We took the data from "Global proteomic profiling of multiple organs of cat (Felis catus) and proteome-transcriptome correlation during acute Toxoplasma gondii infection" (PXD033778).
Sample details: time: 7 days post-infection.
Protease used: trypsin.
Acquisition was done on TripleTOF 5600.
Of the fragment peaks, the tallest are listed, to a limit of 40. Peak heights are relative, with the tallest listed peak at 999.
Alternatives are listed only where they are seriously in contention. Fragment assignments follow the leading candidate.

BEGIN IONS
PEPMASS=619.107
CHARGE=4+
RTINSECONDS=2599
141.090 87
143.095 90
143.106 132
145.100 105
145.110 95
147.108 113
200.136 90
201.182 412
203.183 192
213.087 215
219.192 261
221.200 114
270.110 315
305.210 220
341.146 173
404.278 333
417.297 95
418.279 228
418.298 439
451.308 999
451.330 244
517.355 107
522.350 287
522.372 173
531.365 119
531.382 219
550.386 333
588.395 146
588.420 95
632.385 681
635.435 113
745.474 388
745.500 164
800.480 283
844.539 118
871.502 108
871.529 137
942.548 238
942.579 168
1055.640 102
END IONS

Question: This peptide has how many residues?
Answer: 19 residues long.

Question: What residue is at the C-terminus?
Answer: K, that is, lysine.

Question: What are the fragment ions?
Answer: 522.350 y2, 635.435 y3, 418.298 b1, 531.382 b2, 588.395 b3, 800.480 b5, 871.529 b6, 942.548 b7, 1055.640 b8, 270.110 internal GPD, 341.146 internal GPDA, 305.210 intact tag

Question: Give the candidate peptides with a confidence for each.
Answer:
  [iTRAQ8plex]-LLGPDAAINLTDPDGALAK[iTRAQ8plex] [0.99]

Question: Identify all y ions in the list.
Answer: y2 and y3.

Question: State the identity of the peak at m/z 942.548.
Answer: That's b7 at m/z 942.548, in other words the first 7 residues (LLGPDAA), charge 1+.

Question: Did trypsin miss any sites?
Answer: Count: 0.

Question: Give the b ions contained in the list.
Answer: b1, b2, b3, b5, b6, b7 and b8.